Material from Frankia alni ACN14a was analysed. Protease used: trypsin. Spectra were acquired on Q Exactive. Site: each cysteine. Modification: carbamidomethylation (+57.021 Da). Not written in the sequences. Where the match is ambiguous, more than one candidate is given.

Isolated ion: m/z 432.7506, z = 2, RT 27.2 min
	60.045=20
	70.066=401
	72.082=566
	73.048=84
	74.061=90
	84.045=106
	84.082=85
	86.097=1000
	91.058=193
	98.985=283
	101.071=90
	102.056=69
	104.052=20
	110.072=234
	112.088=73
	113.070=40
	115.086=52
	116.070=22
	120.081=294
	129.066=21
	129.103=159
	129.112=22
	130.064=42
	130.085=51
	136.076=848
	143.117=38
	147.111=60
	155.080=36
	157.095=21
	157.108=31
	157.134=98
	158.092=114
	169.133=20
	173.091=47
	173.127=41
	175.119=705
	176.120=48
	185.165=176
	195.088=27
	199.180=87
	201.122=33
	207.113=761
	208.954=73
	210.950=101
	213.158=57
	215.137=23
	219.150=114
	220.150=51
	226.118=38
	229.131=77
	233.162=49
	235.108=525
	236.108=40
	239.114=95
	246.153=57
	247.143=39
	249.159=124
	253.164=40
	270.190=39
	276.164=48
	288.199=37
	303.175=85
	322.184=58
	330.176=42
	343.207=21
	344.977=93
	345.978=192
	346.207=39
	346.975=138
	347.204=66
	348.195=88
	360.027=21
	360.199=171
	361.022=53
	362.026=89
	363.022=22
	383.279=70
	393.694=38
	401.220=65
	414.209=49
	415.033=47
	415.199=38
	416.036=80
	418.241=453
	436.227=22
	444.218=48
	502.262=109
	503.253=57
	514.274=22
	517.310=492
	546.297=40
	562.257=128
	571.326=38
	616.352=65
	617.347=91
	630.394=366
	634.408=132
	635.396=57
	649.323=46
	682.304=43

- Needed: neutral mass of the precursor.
  Applying (m/z − 1.00728) × 2 yields 863.487 Da.

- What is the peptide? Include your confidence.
  AYLVATAR (prob. 99%)

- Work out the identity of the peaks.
  y1: 175.119
y2: 246.153
y3: 347.204
y4: 418.241
y5: 517.310
y6: 630.394
b2: 235.108
b3: 348.195
y1-H2O: 157.108
y1-NH3: 158.092
y2-NH3: 229.131
a2: 207.113
int AT-H2O: 155.080
int AT: 173.091
int LV-CO: 185.165
int LV: 213.158
immonium V: 72.082
immonium T: 74.061
immonium L/I: 86.097
immonium R-NH3: 112.088
immonium R: 129.112
immonium Y: 136.076
y1+i: 176.120
b2+i: 236.108

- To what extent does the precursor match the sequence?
  Expected m/z 432.7505; deviation +0.2 ppm.